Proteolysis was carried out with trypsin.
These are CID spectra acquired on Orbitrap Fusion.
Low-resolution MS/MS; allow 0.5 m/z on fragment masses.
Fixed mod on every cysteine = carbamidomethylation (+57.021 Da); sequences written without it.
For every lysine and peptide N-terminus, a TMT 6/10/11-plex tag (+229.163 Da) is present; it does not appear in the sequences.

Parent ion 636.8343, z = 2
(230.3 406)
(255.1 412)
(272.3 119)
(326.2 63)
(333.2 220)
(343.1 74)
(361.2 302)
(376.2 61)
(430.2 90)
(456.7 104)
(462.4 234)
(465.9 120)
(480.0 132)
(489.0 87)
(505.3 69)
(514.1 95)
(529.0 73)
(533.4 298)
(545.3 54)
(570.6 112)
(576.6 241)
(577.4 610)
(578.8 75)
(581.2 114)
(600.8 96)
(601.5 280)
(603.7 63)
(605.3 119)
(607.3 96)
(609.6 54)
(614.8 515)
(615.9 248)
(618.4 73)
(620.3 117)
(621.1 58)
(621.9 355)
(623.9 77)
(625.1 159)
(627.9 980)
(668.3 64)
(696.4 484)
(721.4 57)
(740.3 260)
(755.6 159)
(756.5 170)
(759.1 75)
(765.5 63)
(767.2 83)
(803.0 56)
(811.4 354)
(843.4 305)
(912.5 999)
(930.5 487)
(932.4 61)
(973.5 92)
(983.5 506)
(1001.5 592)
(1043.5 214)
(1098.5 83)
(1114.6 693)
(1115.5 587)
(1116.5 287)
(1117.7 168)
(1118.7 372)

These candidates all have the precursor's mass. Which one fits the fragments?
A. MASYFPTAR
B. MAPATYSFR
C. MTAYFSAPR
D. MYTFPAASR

C fits best.

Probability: 0.99
Labelled peaks: 255.1 y2-NH3; 272.3 y2; 326.2 y3-NH3; 333.2 a1; 343.1 y3; 361.2 b1; 430.2 y4; 456.7 y8^2; 462.4 b2; 505.3 a3; 533.4 b3; 577.4 y5; 627.9 parent-H2O^2; 668.3 a4; 696.4 b4; 740.3 y6; 811.4 y7; 843.4 b5; 912.5 y8; 930.5 b6; 973.5 a7; 983.5 b7-H2O; 1001.5 b7; 1098.5 b8